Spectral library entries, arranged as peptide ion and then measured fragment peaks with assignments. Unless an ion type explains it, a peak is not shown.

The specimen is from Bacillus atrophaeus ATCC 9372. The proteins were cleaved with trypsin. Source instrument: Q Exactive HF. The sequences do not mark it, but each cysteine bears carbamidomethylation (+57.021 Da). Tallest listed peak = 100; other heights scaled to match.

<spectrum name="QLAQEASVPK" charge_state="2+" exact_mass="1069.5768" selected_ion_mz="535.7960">
<MZ>84.045 84.081 86.097 101.071 101.108 129.102 130.086 147.113 169.133 187.109 197.128 200.102 214.155 224.139 225.122 226.154 242.149 244.165 258.108 295.176 296.159 313.186 329.145 343.234 370.699 400.181 406.709 423.232 424.218 430.267 501.303 526.790 552.275 553.261 612.331 623.313 624.301 630.344 710.343 741.373 758.406 809.412 829.440</MZ>
<ab>7 8 7 12 4 15 3 12 2 2 27 13 31 10 7 17 9 100 3 3 8 13 8 7 8 3 3 3 7 6 13 33 5 10 2 3 3 20 15 12 11 10 23</ab>
<label>"Imm-E-H2O" "Imm-K-NH3" "Imm-L/I" "a1" "Imm-K" "y1-H2O" "y1-NH3" "y1" "int(VP-CO)" "int(SV)" "int(VP)" "int(AQ)" "a2" "b2-H2O" "b2-NH3" "y2-H2O" "b2" "y2" "int(QE)" "b3-H2O" "b3-NH3" "b3" "int(AQE)" "y3" "y7-H2O^2+" "int(AQEA)" "y8-NH3^2+" "b4-H2O" "b4-NH3" "y4" "y5" "prec-H2O^2+" "b5-H2O" "b5-NH3" "y6-H2O" "b6-H2O" "b6-NH3" "y6" "b7-H2O" "y7-NH3" "y7" "b8-H2O" "y8"</label>
</spectrum>
Confidence in the match: 99%

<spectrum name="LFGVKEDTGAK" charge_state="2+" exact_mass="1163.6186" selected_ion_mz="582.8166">
<MZ>84.081 86.097 120.080 129.102 147.112 233.164 261.160 318.178 376.217 452.742 526.274 748.384 789.408 904.469</MZ>
<ab>28 73 50 100 41 73 40 31 75 23 69 53 29 86</ab>
<label>"Imm-K-NH3" "Imm-L/I" "Imm-F" "y1-H2O" "y1" "a2" "b2" "b3" "y4" "y9^2+" "y10^2+" "y7" "b7" "y9"</label>
</spectrum>
Confidence in the match: 99%

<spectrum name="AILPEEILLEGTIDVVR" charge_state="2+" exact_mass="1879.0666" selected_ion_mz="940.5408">
<MZ>157.133 175.118 183.148 185.128 187.144 199.107 199.180 211.143 215.140 227.102 227.174 243.133 259.092 274.187 298.213 340.186 356.144 372.175 373.255 469.229 488.281 582.313 601.361 653.347 695.399 702.412 759.435 766.441 782.932 791.934 848.475 870.469 879.504 888.476 1001.562 1096.636 1114.647 1227.730 1356.771 1485.804 1582.866</MZ>
<ab>34 19 4 56 3 13 5 4 5 31 5 5 6 6 11 5 75 4 18 57 13 36 8 20 24 14 93 15 6 15 4 10 7 100 92 3 94 32 25 12 80</ab>
<label>"a2" "y1" "int(LP-CO)" "b2" "int(TI-CO)" "int(PE-CO)" "int(IL-CO)" "int(LP)" "int(TI)" "int(PE)" "int(IL)" "int(EI)" "int(EE)" "y2" "b3" "int(LPE)" "int(PEE)" "int(EEI)" "y3" "int(LPEE)" "y4" "int(PEEIL)" "y5" "b6" "int(PEEILL)" "y6" "y7" "b7" "y14-H2O^2+" "y14^2+" "y15^2+" "y8-H2O" "b8" "y8" "y9" "y10-H2O" "y10" "y11" "y12" "y13" "y14"</label>
</spectrum>
Confidence in the match: 99%